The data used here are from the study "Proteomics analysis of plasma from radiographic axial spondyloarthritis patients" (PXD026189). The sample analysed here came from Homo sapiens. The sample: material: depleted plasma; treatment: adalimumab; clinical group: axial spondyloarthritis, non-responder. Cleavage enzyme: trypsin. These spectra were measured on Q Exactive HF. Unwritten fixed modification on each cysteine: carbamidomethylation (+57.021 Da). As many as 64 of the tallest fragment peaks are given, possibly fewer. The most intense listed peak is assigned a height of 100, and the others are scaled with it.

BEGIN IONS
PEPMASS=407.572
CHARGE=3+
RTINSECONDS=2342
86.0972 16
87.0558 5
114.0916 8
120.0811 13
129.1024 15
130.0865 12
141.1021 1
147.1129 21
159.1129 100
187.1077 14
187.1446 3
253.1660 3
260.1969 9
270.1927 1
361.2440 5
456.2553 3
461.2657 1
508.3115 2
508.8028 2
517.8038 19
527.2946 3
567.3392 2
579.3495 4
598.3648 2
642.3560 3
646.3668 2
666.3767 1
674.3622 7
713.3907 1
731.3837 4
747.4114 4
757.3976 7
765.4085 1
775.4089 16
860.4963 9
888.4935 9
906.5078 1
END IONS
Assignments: 147.1129 y1; 260.1969 y2; 361.2440 y3; 508.3115 y4; 579.3495 y5; 765.4085 y7; 461.2657 y8++; 517.8038 y9++; 567.3392 y10++; 187.1077 b2; 642.3560 b6; 713.3907 b7; 129.1024 y1-H2O; 130.0865 y1-NH3; 747.4114 y7-H2O; 508.8028 y9-H2O++; 159.1129 a2; 270.1927 int IR; 456.2553 int IRGE; 86.0972 L/I immonium; 120.0811 F immonium
ID: SVIRGEAFTLK
Certainty: 0.99
Calculated mass: 1219.6925 Da; Share of listed intensity explained: 75%; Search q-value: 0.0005; Order taken from the database: G5-E6